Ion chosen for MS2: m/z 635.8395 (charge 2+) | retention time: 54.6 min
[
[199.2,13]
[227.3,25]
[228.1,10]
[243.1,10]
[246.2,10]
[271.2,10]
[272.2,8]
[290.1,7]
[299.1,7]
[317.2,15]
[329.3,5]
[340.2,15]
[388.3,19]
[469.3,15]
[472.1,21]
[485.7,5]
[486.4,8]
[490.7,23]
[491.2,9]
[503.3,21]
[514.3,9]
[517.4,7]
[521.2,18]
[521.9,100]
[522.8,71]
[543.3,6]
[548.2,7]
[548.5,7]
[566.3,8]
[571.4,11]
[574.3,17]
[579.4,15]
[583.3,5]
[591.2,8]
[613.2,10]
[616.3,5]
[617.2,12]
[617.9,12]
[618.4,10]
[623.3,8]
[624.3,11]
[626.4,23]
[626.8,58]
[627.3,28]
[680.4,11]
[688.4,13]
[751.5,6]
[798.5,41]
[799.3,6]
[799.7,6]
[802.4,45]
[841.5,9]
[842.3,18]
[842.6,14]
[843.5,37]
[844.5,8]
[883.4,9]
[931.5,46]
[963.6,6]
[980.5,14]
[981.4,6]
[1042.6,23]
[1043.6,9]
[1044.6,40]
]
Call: LLLENNADAAAR 99%
Modified residues: none
Theoretical neutral mass: 1269.6677 Da
Error: -2.6 ppm
Matched intensity: 38%
Bonds covered: 10 of 11
Stretches of unproven order: A11-R12
Labelled peaks:
* 626.8 = precursor-H2O^2
* 931.5 = y9
* 802.4 = y8
* 1044.6 = y10
* 227.3 = b2
* 503.3 = y5
* 388.3 = y4
* 574.3 = y6
* 579.4 = y11^2
* 469.3 = b4
* 317.2 = y3
* 340.2 = b3
* 199.2 = a2
* 688.4 = y7
* 680.4 = b6-NH3
* 246.2 = y2
* 883.4 = b8
* 486.4 = y5-NH3
* 566.3 = b5-NH3
* 751.5 = b7-NH3
* 583.3 = b5

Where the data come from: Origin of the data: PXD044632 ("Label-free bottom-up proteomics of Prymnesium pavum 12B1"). Organism of origin: Prymnesium parvum. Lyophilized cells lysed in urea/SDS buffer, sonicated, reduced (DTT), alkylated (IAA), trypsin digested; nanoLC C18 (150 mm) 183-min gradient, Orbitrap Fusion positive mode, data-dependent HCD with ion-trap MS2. Sample conditions: strain: 12B1; material: lyophilized cell pellet; extract: tryptic peptides (urea/SDS lysate). The sample was digested using trypsin. These are CID spectra acquired on Orbitrap Fusion. Expect fragment mass errors of up to 0.5 m/z.